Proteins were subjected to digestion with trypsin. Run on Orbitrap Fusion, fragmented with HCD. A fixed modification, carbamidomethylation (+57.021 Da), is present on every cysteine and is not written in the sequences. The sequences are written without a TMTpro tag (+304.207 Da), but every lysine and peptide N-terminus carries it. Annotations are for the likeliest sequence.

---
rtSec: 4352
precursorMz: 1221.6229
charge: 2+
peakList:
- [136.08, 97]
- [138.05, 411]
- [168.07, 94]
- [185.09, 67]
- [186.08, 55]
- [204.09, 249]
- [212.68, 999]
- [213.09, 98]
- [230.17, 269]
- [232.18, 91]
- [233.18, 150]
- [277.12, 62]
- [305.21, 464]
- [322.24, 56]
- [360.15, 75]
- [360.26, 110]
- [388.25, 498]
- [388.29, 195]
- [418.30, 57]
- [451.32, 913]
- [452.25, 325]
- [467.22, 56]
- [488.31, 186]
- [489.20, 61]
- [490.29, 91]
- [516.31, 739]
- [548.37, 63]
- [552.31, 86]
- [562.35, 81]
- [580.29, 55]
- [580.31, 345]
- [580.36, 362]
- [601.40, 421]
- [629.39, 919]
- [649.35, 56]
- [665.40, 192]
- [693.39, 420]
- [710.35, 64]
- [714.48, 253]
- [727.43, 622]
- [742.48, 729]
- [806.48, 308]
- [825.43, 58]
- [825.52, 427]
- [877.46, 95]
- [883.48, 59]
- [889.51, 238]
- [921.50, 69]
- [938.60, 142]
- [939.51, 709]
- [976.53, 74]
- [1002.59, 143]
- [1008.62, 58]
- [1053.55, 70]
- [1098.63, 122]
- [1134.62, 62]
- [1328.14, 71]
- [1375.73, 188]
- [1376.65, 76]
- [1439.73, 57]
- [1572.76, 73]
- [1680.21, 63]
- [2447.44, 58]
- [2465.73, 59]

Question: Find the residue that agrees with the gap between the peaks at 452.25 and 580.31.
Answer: A residue mass of 128.06, that of glutamine (Q), matches the observed gap of 128.06.

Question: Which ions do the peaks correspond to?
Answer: [(451.32, "y1 +K"), (580.36, "y2 +E"), (727.43, "y3 +F"), (939.51, "y5 +PD"), (1053.55, "y6 +N"), (1376.65, "y8 +CY"), (452.25, "b1 +M[+15.9949]"), (580.31, "b2 +Q"), (693.39, "b3 +L"), (806.48, "b4 +I"), (562.35, "y2-H2O"), (825.43, "y4-NH3"), (921.50, "y5-H2O"), (1572.76, "y10-CH4SO"), (516.31, "b2-CH4SO"), (629.39, "b3-CH4SO"), (742.48, "b4-CH4SO"), (889.51, "b5-CH4SO"), (1002.59, "b6-CH4SO"), (1439.73, "b9-CH4SO"), (552.31, "a2"), (665.40, "a3"), (360.15, "internal-PDF"), (489.20, "internal-PDFE"), (136.08, "imm. Y"), (305.21, "cleaved tag")]

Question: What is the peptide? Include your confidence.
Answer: M[+15.9949]QLIM[+15.9949]LCYNPDFEK (prob. 99%)

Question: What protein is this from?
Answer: Glutathione S-transferase Mu 1 (Gstm1, P04905), residues 109 to 122 (shared; other genes: 3).

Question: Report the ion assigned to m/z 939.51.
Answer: What appears at m/z 939.51 is y5, namely the last 5 residues (PDFEK), charge 1+.